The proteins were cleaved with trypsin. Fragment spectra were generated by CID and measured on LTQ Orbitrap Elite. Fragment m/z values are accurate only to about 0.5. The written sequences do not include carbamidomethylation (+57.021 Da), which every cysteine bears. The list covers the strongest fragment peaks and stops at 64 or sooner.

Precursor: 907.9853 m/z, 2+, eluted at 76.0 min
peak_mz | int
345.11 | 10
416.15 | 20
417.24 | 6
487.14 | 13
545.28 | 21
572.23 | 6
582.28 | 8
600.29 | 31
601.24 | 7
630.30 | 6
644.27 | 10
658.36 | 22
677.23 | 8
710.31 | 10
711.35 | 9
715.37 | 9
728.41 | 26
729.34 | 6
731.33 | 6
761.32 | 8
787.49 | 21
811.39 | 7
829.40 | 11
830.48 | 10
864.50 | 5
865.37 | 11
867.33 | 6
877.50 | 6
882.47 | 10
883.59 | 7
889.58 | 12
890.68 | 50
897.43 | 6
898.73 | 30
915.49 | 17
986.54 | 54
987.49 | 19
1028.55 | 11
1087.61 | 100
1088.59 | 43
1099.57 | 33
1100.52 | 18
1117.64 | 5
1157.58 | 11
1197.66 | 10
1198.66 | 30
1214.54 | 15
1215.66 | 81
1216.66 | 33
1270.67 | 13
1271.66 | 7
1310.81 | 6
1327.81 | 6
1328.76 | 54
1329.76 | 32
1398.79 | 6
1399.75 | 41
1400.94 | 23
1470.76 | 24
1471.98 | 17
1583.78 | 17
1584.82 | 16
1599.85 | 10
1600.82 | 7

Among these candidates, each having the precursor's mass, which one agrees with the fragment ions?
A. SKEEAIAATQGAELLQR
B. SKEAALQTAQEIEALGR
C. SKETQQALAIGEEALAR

Best fit: B

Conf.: 99%
Labelled peaks:
- 1087.61: y10
- 1215.66: y11
- 1328.76: y12
- 986.54: y9
- 1088.59: y10 isotope
- 1399.75: y13
- 1216.66: y11 isotope
- 1329.76: y12 isotope
- 600.29: b6
- 1198.66: y11-NH3
- 728.41: b7
- 1470.76: y14 or b14
- 1400.94: y13 isotope
- 658.36: y6
- 787.49: y7
- 545.28: y5
- 416.15: b4 or y4
- 987.49: y9 isotope
- 915.49: y8
- 1583.78: b15
- 1584.82: b15 isotope
- 487.14: b5
- 1270.67: b12
- 1157.58: b11
- 829.40: b8
- 1028.55: b10
- 1599.85: y15
- 1197.66: y11-H2O
- 882.47: b9-H2O
- 710.31: b7-H2O
- 345.11: b3 or y3
- 582.28: b6-H2O
- 1271.66: b12 isotope
- 601.24: b6 isotope
- 811.39: b8-H2O
- 1600.82: y15 isotope
- 897.43: y8-H2O
- 729.34: b7 isotope
- 1310.81: y12-H2O
- 572.23: a6
- 864.50: y16++